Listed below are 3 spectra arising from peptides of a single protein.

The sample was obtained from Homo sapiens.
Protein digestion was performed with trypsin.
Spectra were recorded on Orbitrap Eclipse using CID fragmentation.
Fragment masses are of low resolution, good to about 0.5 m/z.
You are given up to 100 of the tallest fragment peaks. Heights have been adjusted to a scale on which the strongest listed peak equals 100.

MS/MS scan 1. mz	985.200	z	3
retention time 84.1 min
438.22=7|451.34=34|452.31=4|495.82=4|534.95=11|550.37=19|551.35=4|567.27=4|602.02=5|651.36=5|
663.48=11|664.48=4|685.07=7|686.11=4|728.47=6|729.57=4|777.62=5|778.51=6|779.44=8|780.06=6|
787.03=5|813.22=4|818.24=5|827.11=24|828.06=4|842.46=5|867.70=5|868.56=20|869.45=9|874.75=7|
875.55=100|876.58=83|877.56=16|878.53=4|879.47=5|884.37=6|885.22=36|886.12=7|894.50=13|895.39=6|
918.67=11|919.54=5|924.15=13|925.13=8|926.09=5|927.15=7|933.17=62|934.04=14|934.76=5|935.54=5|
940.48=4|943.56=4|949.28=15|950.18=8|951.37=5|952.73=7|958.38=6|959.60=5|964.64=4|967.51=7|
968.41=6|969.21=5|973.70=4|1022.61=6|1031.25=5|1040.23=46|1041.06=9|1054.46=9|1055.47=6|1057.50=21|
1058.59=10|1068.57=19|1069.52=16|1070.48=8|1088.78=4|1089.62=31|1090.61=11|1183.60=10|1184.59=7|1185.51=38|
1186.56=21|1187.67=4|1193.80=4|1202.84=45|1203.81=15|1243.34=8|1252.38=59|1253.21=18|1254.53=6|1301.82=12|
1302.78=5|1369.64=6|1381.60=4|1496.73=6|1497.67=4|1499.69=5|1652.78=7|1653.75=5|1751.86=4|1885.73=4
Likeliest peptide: DYIDHVSQVQPVDGVVLVDPDLVK[TMTpro], confident
Marked peaks: 451.34 -> y(1); 452.31 -> y(1) isotope; 495.82 -> y(6)++; 550.37 -> y(2); 551.35 -> y(2) isotope; 602.02 -> y(8)++; 663.48 -> y(3); 664.48 -> y(3) isotope; 778.51 -> y(4); 787.03 -> y(12)++; 827.11 -> b(15)++; 875.55 -> y(5); 885.22 -> y(14)++; 924.15 -> b(17)-H2O++; 933.17 -> b(17)++; 949.28 -> y(15)++; 958.38 -> b(8); 1040.23 -> b(19)++; 1057.50 -> b(9); 1058.59 -> b(9) isotope; 1088.78 -> b(20)++; 1089.62 -> y(7); 1090.61 -> y(7) isotope; 1185.51 -> b(10); 1186.56 -> b(10) isotope; 1202.84 -> b(22)++ or y(8); 1252.38 -> b(23)++; 1301.82 -> y(9); 1302.78 -> y(9) isotope; 1381.60 -> b(12); 1496.73 -> b(13); 1497.67 -> b(13) isotope; 1652.78 -> b(15); 1653.75 -> b(15) isotope; 1751.86 -> b(16)

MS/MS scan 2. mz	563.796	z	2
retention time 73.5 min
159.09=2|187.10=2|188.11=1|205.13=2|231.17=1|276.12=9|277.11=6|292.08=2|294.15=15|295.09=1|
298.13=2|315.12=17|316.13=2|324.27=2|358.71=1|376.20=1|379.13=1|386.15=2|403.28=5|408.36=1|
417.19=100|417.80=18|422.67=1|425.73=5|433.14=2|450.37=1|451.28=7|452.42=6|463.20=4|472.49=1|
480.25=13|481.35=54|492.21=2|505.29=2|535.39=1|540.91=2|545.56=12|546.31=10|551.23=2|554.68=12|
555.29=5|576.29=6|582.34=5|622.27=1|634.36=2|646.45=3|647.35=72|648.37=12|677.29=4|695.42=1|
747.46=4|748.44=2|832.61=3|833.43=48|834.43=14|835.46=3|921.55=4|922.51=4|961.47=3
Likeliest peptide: [TMTpro]-AEAAWQF, confident
Marked peaks: 159.09 -> imm. W; 276.12 -> y(2)-H2O; 294.15 -> y(2); 463.20 -> y(3)-NH3; 480.25 -> y(3); 505.29 -> b(2); 554.68 -> prec-H2O++; 576.29 -> b(3); 647.35 -> b(4); 648.37 -> b(4) isotope; 833.43 -> b(5); 834.43 -> b(5) isotope; 961.47 -> b(6)

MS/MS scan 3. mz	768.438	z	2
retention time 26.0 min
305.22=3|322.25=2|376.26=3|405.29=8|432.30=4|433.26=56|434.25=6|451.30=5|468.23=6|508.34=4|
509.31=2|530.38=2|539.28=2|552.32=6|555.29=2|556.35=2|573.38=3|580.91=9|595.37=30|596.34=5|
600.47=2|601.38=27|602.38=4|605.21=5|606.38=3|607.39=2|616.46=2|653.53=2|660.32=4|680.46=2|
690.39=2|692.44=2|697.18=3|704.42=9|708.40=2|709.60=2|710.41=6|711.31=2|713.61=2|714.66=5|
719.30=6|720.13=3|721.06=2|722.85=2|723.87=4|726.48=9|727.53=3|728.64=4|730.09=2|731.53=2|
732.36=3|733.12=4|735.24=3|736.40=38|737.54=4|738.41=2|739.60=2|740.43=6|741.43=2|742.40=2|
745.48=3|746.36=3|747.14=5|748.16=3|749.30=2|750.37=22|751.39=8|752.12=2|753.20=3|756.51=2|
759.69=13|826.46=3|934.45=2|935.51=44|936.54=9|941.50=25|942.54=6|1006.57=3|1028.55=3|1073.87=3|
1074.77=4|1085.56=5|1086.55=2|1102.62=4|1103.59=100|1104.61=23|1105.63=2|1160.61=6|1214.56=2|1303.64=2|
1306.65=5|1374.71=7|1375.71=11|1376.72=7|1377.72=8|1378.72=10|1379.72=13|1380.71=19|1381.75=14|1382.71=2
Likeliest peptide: [TMTpro]-QPAPQDSGK[TMTpro], confident
Marked peaks: 405.29 -> a(1); 433.26 -> b(1); 451.30 -> y(1); 468.23 -> y(6)++; 508.34 -> y(2); 509.31 -> y(2) isotope; 552.32 -> y(8)++; 573.38 -> a(3); 595.37 -> y(3); 596.34 -> y(3) isotope; 601.38 -> b(3); 602.38 -> b(3) isotope; 692.44 -> y(4)-H2O; 710.41 -> y(4); 711.31 -> y(4) isotope; 759.69 -> prec-H2O++; 826.46 -> b(5); 935.51 -> y(6); 936.54 -> y(6) isotope; 941.50 -> b(6); 942.54 -> b(6) isotope; 1006.57 -> y(7); 1028.55 -> b(7); 1103.59 -> y(8); 1104.61 -> y(8) isotope

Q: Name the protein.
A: S-arrestin (SAG, P10523).

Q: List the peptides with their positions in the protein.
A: DYIDHVSQVQPVDGVVLVDPDLVK (34-57), QPAPQDSGK (137-145), AEAAWQF (194-200).

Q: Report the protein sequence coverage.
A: 40/405 residues (10%).